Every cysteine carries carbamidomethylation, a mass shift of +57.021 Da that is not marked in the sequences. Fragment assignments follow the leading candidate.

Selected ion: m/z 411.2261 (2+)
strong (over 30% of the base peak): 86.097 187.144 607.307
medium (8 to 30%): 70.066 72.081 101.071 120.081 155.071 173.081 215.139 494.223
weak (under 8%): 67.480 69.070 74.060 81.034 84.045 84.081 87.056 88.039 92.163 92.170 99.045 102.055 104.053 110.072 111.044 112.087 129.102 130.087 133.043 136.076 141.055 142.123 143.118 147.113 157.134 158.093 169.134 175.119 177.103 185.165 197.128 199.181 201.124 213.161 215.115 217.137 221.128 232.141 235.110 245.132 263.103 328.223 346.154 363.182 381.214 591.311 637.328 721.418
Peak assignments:
y1 +R 175.119
y2 +G 232.141
y3 +M 363.182
y4 +M 494.223
y5 +L 607.307
b2 +TI 215.139
b3 +L 328.223
y1-NH3 158.093
y2-NH3 215.115
y3-NH3 346.154
b2-H2O 197.128
a1 74.060
a2 187.144
int. LM-CO 217.137
int. LM 245.132
imm L/I 86.097
imm M 104.053
imm R-NH3 112.087
Proposed sequence: TILMMGR (99%)
Modifications: none
Molecular formula: C34H64N10O9S2
Bond coverage: 5 of 6
Source protein: Elongation factor 2 (Eef2, P58252)
Protein positions: 450-456
Protein's organism: Mus musculus
Stretches of unproven order: T1-I2

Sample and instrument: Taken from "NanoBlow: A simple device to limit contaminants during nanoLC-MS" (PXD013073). organism=Mus musculus. Experimental condition: material: brain tryptic digest; dose: 100 ng peptide injected. Proteolytic enzyme: trypsin. Measured on Q Exactive (HCD).